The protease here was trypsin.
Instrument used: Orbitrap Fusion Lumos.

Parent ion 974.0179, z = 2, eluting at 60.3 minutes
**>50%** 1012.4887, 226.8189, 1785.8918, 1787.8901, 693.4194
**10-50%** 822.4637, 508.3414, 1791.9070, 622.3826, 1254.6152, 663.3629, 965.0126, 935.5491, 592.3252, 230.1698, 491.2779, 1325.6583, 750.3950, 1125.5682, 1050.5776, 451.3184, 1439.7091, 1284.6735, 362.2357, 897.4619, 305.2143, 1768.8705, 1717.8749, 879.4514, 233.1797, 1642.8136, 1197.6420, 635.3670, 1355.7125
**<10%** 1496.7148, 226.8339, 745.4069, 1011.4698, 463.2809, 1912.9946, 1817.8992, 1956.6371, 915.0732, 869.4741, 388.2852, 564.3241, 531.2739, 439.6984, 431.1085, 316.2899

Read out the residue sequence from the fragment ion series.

The precursor is at m/z 974.0179, its charge is 2+, and its neutral mass is 1946.021 Da.

y series | from C-terminus | start H2O + H+ (19.018):
y1 451.3184: +432.3006 = K(+304.21)
y2 508.3414: +57.0230 = G
y3 622.3826: +114.0412 = N
y4 693.4194: +71.0368 = A
y5 822.4637: +129.0443 = E
y6 935.5491: +113.0854 = L/I
y7 1050.5776: +115.0285 = D
y8 1197.6420: +147.0644 = F
y9 1284.6735: +87.0315 = S
y10 1355.7125: +71.0390 = A
Remainder from the last y ion to MH+: 591.32 = a gap consistent with T + W, after taking off the terminal +304.21

b series, read from the N-terminus, starting from a proton (1.007):
b1 362.2357: +361.2284 = G with the terminal +304.21
b2 491.2779: +129.0422 = E
b3 592.3252: +101.0473 = T
b4 663.3629: +71.0377 = A
b5 750.3950: +87.0321 = S
b6 897.4619: +147.0669 = F
b7 1012.4887: +115.0268 = D
b8 1125.5682: +113.0795 = L/I
b9 1254.6152: +129.0470 = E
b10 1325.6583: +71.0431 = A
b12 1496.7148: +171.0565 = a gap consistent with G + N
The gap from the last b ion to the whole peptide (MH+, less water) is 432.30, which corresponds to K(+304.21)

Peptide: (+304.21)-GETASFDIEANGK(+304.21) | calculated mass: 1946.024 Da. Telling L from I takes more than these masses.

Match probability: 99%
Ions assigned:
m/z 451.3184: y1
m/z 508.3414: y2
m/z 622.3826: y3
m/z 693.4194: y4
m/z 822.4637: y5
m/z 935.5491: y6
m/z 1050.5776: y7
m/z 1197.6420: y8
m/z 1284.6735: y9
m/z 1355.7125: y10
m/z 362.2357: b1
m/z 491.2779: b2
m/z 592.3252: b3
m/z 663.3629: b4
m/z 750.3950: b5
m/z 897.4619: b6
m/z 1012.4887: b7
m/z 1125.5682: b8
m/z 1254.6152: b9
m/z 1325.6583: b10
m/z 1496.7148: b12
m/z 879.4514: b6-H2O
m/z 463.2809: a2
m/z 635.3670: a4
m/z 965.0126: precursor-H2O^2
m/z 305.2143: tag ion